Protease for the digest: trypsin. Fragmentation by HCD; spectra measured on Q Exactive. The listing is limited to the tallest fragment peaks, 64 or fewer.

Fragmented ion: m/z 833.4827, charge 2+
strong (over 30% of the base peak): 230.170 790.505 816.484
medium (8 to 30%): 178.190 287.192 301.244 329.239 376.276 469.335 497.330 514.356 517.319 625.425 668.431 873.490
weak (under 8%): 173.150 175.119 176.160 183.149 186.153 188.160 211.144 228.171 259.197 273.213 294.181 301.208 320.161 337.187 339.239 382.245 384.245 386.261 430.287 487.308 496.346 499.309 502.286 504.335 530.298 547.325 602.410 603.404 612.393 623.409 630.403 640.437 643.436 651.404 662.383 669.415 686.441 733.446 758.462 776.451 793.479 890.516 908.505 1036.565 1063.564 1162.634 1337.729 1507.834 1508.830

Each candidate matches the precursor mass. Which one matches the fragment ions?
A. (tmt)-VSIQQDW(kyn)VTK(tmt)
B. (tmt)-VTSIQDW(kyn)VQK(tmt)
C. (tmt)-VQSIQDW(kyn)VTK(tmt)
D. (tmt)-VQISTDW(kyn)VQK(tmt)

It's B: (tmt)-VTSIQDW(kyn)VQK(tmt). In terms of matched b and y ions, the counts are 3 for A, 15 for B, 3 for C and 11 for D.

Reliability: probable, 90%
Labelled peaks: whole tag at 230.17, a1 at 301.24, b1 at 329.24, y1 at 376.28, b2 at 430.29, y2-17 at 487.31, b3-18 at 499.31, y2 at 504.34, b3 at 517.32, a4 at 602.41, y3 at 603.40, b4-18 at 612.39, b4 at 630.40, b5 at 758.46, y4-17 at 776.45, y4 at 793.48, b6 at 873.49, y5 at 908.51, y6 at 1036.57, b7 at 1063.56, b8 at 1162.63, y9 at 1337.73